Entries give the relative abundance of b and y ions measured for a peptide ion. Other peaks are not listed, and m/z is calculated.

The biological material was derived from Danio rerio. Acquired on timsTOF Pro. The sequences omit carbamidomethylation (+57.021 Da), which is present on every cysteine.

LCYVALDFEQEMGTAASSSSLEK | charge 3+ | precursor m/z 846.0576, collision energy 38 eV
274.122 [1.00] = b2
276.155 [0.10] = y2
389.239 [0.06] = y3
437.185 [0.74] = b3
440.225 [0.05] = y9^2
476.271 [0.32] = y4
490.748 [0.16] = y10^2
519.259 [0.32] = y11^2
536.254 [0.06] = b4
563.304 [0.21] = y5
607.291 [0.29] = b5
649.301 [0.11] = y13^2
650.336 [0.46] = y6
713.330 [0.20] = y14^2
720.375 [0.19] = b6
737.368 [0.58] = y7
777.851 [0.21] = y15^2
808.405 [0.88] = y8
835.402 [0.22] = b7
851.385 [0.12] = y16^2
879.442 [0.25] = y9
908.899 [0.27] = y17^2
980.490 [0.06] = y10
982.470 [0.14] = b8
1000.959 [0.16] = y19^2
1037.511 [0.12] = y11
1050.494 [0.15] = y20^2
1111.513 [0.18] = b9
1168.551 [0.21] = y12
1425.653 [0.05] = y14

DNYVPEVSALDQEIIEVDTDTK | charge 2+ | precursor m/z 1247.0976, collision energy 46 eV
230.077 [0.27] = b2
248.160 [0.24] = y2
363.187 [0.11] = y3
393.140 [0.78] = b3
464.235 [0.46] = y4
492.209 [1.00] = b4
579.262 [0.38] = y5
589.262 [0.18] = b5
678.330 [0.32] = y6
718.304 [0.26] = b6
807.373 [0.43] = y7
817.373 [0.34] = b7
904.405 [0.07] = b8
920.457 [0.24] = y8
975.442 [0.13] = b9
1033.541 [0.12] = y9
1088.526 [0.07] = b10
1162.584 [0.22] = y10
1203.553 [0.23] = b11
1290.642 [0.06] = y11
1331.611 [0.18] = b12
1405.669 [0.30] = y12
1518.753 [0.08] = y13
1573.738 [0.20] = b14
1589.791 [0.14] = y14

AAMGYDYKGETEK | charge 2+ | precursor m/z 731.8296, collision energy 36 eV
276.155 [0.19] = y2
377.203 [0.63] = y3
563.267 [0.37] = y5
609.234 [1.00] = b6
691.362 [0.53] = y6
772.297 [0.27] = b7
854.425 [0.64] = y7
969.452 [0.28] = y8
1132.516 [0.57] = y9
1189.537 [0.53] = y10

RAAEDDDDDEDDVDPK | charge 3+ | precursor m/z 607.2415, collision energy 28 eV
244.166 [0.09] = y2
299.183 [0.23] = b3
329.643 [0.56] = b6^2
428.225 [0.42] = b4
444.670 [0.66] = b8^2
458.261 [0.37] = y4
466.696 [0.75] = y8^2
502.184 [0.57] = b9^2
543.252 [0.09] = b5
566.705 [0.47] = b10^2
573.288 [0.57] = y5
624.218 [0.13] = b11^2
658.279 [1.00] = b6
681.732 [0.55] = b12^2
688.315 [0.81] = y6
773.306 [0.25] = b7
817.357 [0.36] = y7
888.333 [0.59] = b8
932.384 [0.44] = y8
1003.360 [0.20] = b9
1047.411 [0.30] = y9
1162.438 [0.22] = y10

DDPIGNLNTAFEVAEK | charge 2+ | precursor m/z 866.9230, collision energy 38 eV
328.114 [0.87] = b3
347.193 [0.57] = y3
441.198 [0.39] = b4
446.261 [0.16] = y4
498.219 [0.16] = b5
575.304 [0.44] = y5
612.262 [0.48] = b6
722.372 [1.00] = y6
725.346 [0.47] = b7
793.409 [0.12] = y7
839.389 [0.23] = b8
894.457 [0.14] = y8
940.437 [0.14] = b9
1008.500 [0.18] = y9
1121.584 [0.34] = y10
1235.627 [0.13] = y11
1287.585 [0.38] = b12
1292.648 [0.30] = y12

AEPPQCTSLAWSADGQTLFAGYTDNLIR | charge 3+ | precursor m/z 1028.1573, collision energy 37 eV
288.203 [0.37] = y2
395.193 [0.41] = b4
401.287 [0.35] = y3
511.767 [0.40] = y9^2
515.330 [0.24] = y4
523.251 [0.15] = b5
585.301 [0.27] = y10^2
630.357 [0.09] = y5
641.843 [0.17] = y11^2
683.282 [0.24] = b6
692.367 [0.24] = y12^2
731.405 [1.00] = y6
784.329 [0.06] = b7
784.907 [0.17] = y14^2
871.361 [0.29] = b8
877.939 [0.14] = y16^2
894.468 [0.43] = y7
921.455 [0.35] = y17^2
951.489 [0.32] = y8
984.445 [0.59] = b9
1014.495 [0.43] = y18^2
1022.527 [0.29] = y9
1050.013 [0.38] = y19^2
1055.483 [0.29] = b10
1169.595 [0.07] = y10
1241.562 [0.07] = b11
1282.679 [0.12] = y11
1514.658 [0.12] = b14

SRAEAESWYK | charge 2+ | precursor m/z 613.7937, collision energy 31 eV
244.140 [0.07] = b2
310.176 [0.36] = y2
315.178 [0.10] = b3
444.220 [0.19] = b4
496.255 [0.09] = y3
515.257 [0.13] = b5
583.287 [0.30] = y4
644.300 [0.55] = b6
712.330 [0.05] = y5
731.332 [0.76] = b7
783.367 [0.08] = y6
912.410 [0.07] = y7
917.411 [1.00] = b8
983.447 [0.09] = y8
1080.474 [0.09] = b9

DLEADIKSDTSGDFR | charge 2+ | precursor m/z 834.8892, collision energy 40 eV
229.118 [0.30] = b2
322.187 [1.00] = y2
358.161 [0.42] = b3
429.198 [0.21] = b4
437.214 [0.18] = y3
494.236 [0.22] = y4
544.225 [0.44] = b5
581.268 [0.15] = y5
657.309 [0.12] = b6
682.315 [0.05] = y6
785.404 [0.18] = b7
797.342 [0.21] = y7
872.436 [0.25] = b8
884.374 [0.11] = y8
1012.469 [0.39] = y9
1088.511 [0.25] = b10
1125.553 [0.05] = y10
1240.580 [0.19] = y11
1311.618 [0.05] = y12
1347.591 [0.05] = b13

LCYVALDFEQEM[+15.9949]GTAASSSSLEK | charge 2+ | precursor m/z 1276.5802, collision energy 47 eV
274.122 [0.53] = b2
276.155 [0.34] = y2
389.239 [0.47] = y3
437.185 [0.09] = b3
476.271 [0.21] = y4
536.254 [1.00] = b4
563.304 [0.34] = y5
607.291 [0.38] = b5
650.336 [0.37] = y6
720.375 [0.56] = b6
737.368 [0.85] = y7
808.405 [0.62] = y8
835.402 [0.32] = b7
879.442 [0.34] = y9
980.490 [0.22] = y10
982.470 [0.38] = b8
1037.511 [0.08] = y11
1111.513 [0.07] = b9
1184.546 [0.46] = y12
1239.571 [0.38] = b10
1368.614 [0.21] = b11
1441.647 [0.07] = y14
1570.690 [0.24] = y15